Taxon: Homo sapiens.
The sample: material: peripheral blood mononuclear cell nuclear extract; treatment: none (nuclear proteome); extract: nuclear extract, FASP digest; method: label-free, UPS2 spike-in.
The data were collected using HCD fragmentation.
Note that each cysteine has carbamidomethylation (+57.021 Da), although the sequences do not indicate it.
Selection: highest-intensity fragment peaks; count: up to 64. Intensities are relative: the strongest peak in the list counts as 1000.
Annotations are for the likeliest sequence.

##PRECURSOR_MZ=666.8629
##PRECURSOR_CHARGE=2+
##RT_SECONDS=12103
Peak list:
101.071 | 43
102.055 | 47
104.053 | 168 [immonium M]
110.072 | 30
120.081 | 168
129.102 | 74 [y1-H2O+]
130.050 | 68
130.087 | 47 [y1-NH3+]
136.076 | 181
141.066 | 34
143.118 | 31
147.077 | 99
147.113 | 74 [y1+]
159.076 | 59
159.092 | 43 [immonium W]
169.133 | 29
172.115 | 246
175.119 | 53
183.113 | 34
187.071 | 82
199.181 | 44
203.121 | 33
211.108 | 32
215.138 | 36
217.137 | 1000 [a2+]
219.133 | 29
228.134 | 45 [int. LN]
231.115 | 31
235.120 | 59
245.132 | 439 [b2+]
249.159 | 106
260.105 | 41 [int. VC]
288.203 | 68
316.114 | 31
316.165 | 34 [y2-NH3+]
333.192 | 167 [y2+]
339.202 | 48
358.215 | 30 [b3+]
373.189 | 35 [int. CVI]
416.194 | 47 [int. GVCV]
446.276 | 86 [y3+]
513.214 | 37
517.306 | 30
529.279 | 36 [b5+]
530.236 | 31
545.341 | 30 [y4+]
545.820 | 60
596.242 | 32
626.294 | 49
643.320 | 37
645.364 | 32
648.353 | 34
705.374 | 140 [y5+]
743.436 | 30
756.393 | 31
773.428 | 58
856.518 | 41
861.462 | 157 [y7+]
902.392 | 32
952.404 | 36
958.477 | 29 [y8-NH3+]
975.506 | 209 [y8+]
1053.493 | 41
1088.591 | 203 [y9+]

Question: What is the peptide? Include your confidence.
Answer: MILNGVCVIWK
Confidence: secure
Alternatives: none

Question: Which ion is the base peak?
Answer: Peak at m/z 217.137, assigned a2+: the first 2 residues (MI), charge 1+, minus CO.